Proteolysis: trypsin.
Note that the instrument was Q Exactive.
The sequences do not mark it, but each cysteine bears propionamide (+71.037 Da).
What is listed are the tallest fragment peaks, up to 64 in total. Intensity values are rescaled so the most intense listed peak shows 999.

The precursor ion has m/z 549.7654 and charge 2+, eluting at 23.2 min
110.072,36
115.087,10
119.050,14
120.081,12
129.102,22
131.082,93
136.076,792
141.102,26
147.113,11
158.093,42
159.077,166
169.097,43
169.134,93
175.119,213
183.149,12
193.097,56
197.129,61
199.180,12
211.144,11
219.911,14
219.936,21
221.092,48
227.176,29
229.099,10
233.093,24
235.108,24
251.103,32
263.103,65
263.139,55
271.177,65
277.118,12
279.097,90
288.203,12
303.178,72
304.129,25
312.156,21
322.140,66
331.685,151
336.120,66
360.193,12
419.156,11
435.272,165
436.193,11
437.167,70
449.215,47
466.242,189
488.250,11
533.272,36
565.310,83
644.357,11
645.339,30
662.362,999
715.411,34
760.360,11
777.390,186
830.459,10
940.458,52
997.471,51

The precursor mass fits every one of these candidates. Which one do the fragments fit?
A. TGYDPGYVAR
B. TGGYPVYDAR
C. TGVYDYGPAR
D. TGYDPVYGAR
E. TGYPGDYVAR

The peptide is TGYDPVYGAR (D).

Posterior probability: 0.99
Peak identities: {"a2": 131.082, "imm. Y": 136.076, "y1-NH3": 158.093, "b2": 159.077, "int PV-CO": 169.134, "y1": 175.119, "int GY-CO": 193.097, "int PV": 197.129, "int GY": 221.092, "int YD-CO": 251.103, "int VY": 263.139, "int YD": 279.097, "y3": 303.178, "b3-H2O": 304.129, "int DPV": 312.156, "b3": 322.140, "y6^2": 331.685, "int GYD": 336.120, "int PVY": 360.193, "b4-H2O": 419.156, "b4": 437.167, "y4-NH3": 449.215, "y4": 466.242, "int PVYGA": 488.250, "y5": 565.310, "y6-NH3": 645.339, "y6": 662.362, "y7-NH3": 760.360, "y7": 777.390, "y8": 940.458, "y9": 997.471}